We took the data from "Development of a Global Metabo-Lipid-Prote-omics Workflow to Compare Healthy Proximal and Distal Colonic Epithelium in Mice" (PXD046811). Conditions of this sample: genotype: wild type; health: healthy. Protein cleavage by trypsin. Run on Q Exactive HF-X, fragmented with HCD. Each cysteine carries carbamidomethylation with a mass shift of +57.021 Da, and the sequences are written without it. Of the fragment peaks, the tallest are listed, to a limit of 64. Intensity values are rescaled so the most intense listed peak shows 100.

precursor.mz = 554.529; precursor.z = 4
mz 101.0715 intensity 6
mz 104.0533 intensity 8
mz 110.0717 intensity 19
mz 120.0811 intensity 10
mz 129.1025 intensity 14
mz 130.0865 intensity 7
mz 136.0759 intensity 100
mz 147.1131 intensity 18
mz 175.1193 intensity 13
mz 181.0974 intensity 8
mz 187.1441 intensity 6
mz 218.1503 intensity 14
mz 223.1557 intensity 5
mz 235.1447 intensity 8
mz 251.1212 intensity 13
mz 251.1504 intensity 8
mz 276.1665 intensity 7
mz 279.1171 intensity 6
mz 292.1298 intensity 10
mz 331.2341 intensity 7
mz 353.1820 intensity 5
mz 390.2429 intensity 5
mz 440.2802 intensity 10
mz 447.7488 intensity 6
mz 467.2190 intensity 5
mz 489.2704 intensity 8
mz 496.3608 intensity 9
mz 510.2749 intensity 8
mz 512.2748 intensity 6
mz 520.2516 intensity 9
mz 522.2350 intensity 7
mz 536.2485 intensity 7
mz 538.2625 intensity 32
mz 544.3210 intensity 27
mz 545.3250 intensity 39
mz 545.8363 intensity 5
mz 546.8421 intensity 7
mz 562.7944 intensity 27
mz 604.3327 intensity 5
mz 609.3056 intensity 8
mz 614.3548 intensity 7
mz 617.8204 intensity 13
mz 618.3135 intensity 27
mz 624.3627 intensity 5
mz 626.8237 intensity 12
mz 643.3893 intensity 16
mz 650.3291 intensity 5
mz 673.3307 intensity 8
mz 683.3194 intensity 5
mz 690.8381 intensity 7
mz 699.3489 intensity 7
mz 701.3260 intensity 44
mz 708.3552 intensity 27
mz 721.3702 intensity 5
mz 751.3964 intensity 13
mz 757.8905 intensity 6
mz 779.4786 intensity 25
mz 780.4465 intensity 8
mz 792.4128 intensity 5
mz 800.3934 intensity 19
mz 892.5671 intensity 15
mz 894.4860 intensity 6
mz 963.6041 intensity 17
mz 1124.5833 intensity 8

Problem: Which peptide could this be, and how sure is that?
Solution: HIDTAYVYQTENHVGQAIR
How sure: secure
Alternatives: none

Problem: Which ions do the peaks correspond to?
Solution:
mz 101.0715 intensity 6 imm Q
mz 104.0533 intensity 8 none
mz 110.0717 intensity 19 imm H
mz 120.0811 intensity 10 none
mz 129.1025 intensity 14 none
mz 130.0865 intensity 7 none
mz 136.0759 intensity 100 imm Y
mz 147.1131 intensity 18 none
mz 175.1193 intensity 13 y_1
mz 181.0974 intensity 8 none
mz 187.1441 intensity 6 none
mz 218.1503 intensity 14 none
mz 223.1557 intensity 5 a_2
mz 235.1447 intensity 8 none
mz 251.1212 intensity 13 none
mz 251.1504 intensity 8 b_2
mz 276.1665 intensity 7 none
mz 279.1171 intensity 6 none
mz 292.1298 intensity 10 internal YQ
mz 331.2341 intensity 7 none
mz 353.1820 intensity 5 none
mz 390.2429 intensity 5 none
mz 440.2802 intensity 10 none
mz 447.7488 intensity 6 y_8^2
mz 467.2190 intensity 5 none
mz 489.2704 intensity 8 none
mz 496.3608 intensity 9 none
mz 510.2749 intensity 8 none
mz 512.2748 intensity 6 y_9^2
mz 520.2516 intensity 9 b_5-H2O
mz 522.2350 intensity 7 none
mz 536.2485 intensity 7 none
mz 538.2625 intensity 32 b_5
mz 544.3210 intensity 27 y_5
mz 545.3250 intensity 39 none
mz 545.8363 intensity 5 none
mz 546.8421 intensity 7 none
mz 562.7944 intensity 27 y_10^2
mz 604.3327 intensity 5 none
mz 609.3056 intensity 8 none
mz 614.3548 intensity 7 none
mz 617.8204 intensity 13 y_11-H2O^2
mz 618.3135 intensity 27 y_11-NH3^2
mz 624.3627 intensity 5 none
mz 626.8237 intensity 12 y_11^2
mz 643.3893 intensity 16 y_6
mz 650.3291 intensity 5 none
mz 673.3307 intensity 8 a_6
mz 683.3194 intensity 5 b_6-H2O
mz 690.8381 intensity 7 none
mz 699.3489 intensity 7 y_12-H2O^2
mz 701.3260 intensity 44 b_6
mz 708.3552 intensity 27 y_12^2
mz 721.3702 intensity 5 none
mz 751.3964 intensity 13 none
mz 757.8905 intensity 6 y_13^2
mz 779.4786 intensity 25 none
mz 780.4465 intensity 8 y_7
mz 792.4128 intensity 5 none
mz 800.3934 intensity 19 b_7
mz 892.5671 intensity 15 none
mz 894.4860 intensity 6 y_8
mz 963.6041 intensity 17 none
mz 1124.5833 intensity 8 y_10

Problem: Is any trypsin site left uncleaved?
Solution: Missed sites: 0.